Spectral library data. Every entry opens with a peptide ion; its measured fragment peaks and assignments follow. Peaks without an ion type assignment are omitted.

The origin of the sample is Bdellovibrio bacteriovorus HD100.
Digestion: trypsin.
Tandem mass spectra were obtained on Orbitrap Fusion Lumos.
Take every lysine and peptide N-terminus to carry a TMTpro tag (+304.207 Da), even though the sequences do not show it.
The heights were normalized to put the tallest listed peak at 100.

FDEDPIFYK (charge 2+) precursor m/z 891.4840
305.215 = 6% cleaved tag
424.287 = 5% a1
451.320 = 35% y1
452.283 = 16% b1
567.309 = 25% b2
614.382 = 25% y2
696.351 = 10% b3
761.450 = 31% y3
811.378 = 100% b4
908.430 = 7% b5
971.588 = 73% y5
993.523 = 8% a6
1021.523 = 26% b6
1168.579 = 23% b7
1330.694 = 7% y8
1331.649 = 7% b8
Match confidence: 0.99

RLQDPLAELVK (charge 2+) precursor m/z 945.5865
305.214 = 5% cleaved tag
451.319 = 23% y1
550.388 = 5% y2
663.474 = 3% y3
800.458 = 6% b4-NH3
817.483 = 100% b4
863.548 = 4% y5
936.586 = 5% precursor-H2O++
937.075 = 7% precursor-NH3++
1073.688 = 28% y7
1227.683 = 3% b8
1411.857 = 6% y10-H2O
1439.857 = 5% b10
Match confidence: 0.98